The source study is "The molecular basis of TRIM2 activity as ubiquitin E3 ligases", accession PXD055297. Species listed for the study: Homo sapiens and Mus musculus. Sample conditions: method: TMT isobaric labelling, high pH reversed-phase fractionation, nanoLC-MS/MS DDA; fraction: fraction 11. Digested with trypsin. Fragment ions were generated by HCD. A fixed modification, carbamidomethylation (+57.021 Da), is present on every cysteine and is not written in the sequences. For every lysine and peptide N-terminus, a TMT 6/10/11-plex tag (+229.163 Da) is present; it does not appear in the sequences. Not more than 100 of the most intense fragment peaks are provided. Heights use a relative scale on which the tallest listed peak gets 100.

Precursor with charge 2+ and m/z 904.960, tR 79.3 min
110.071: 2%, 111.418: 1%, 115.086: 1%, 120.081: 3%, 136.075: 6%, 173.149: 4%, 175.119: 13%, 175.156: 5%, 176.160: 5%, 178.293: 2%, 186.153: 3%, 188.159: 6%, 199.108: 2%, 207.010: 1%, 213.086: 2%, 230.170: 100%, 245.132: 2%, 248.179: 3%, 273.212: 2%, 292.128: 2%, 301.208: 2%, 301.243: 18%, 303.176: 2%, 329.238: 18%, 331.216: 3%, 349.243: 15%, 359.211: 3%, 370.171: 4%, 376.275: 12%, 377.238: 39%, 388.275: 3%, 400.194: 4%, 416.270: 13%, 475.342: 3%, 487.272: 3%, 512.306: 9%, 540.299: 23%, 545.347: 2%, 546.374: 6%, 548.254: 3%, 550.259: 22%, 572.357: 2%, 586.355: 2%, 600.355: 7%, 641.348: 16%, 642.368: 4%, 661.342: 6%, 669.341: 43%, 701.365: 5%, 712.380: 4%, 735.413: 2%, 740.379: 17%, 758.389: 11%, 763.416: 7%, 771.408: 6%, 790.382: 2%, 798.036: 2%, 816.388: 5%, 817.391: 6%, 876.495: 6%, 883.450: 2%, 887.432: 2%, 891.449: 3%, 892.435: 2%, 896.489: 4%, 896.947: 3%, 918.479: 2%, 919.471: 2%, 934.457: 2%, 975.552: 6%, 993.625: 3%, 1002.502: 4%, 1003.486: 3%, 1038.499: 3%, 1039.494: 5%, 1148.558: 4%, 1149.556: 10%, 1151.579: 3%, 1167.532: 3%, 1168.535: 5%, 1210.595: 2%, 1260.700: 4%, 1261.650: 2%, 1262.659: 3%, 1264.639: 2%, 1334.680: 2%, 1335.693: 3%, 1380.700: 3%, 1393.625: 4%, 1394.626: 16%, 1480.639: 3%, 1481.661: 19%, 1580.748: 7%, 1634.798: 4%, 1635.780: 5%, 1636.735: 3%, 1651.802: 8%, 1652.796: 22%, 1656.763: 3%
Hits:
1. VSPEEFTEIMNQR - near certain
Modified residues: only the fixed ones
Bonds covered: 10 of 12
Neutral mass: 1807.905 Da
Specificity: one end was not made by the enzyme
Explained peaks: 120.08 is imm F, 175.12 is y1, 230.17 is whole tag, 301.24 is a1, 303.18 is y2, 329.24 is b1, 388.28 is a2, 400.19 is y3-17, 416.27 is b2, 548.25 is y4, 642.37 is b4, 661.34 is y5, 771.41 is b5, 790.38 is y6, 891.45 is y7, 918.48 is b6, 1038.50 is y8, 1148.56 is b8, 1149.56 is y9-18, 1167.53 is y9, 1168.54 is y9 isotope, 1261.65 is b9, 1262.66 is b9 isotope, 1393.63 is y11, 1634.80 is b12